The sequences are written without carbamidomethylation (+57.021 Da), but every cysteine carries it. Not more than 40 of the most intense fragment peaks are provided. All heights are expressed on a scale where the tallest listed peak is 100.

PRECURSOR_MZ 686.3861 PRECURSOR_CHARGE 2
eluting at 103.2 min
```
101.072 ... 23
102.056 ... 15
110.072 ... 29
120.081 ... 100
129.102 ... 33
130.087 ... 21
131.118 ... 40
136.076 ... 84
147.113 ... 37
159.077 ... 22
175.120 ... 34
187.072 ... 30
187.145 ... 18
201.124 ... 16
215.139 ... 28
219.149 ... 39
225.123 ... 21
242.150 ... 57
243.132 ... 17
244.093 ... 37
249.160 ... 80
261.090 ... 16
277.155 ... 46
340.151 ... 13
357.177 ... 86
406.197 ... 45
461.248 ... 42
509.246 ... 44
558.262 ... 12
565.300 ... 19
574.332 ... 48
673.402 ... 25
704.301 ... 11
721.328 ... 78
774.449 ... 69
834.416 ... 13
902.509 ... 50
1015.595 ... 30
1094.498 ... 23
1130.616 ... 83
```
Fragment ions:
ion	m/z
Imm-Q	101.07
y1	175.12
b2-NH3	225.12
b2	242.15
b3-NH3	340.15
b3	357.18
y4	461.25
y5	574.33
y6	673.40
y7	774.45
y8	902.51
y9	1015.60
y10	1130.62
ID: IQDLQTVLGQTR
How sure: secure
PTMs: none
Elemental formula: C58H102N18O20
Precursor mass error: +4.3 ppm
Share of listed intensity explained: 38%
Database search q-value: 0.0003
Observed mass: 1370.758 Da
Order not fixed by the main ion series: I1-Q2, G9-T11

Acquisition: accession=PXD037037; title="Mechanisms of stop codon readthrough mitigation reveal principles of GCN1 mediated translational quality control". Organisms in this study: Caenorhabditis elegans and Homo sapiens. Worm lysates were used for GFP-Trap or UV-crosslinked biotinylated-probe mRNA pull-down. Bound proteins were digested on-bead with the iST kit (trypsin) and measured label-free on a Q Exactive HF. Proteins were cut into peptides with trypsin. Spectra were acquired by HCD fragmentation; the instrument was Q Exactive HF.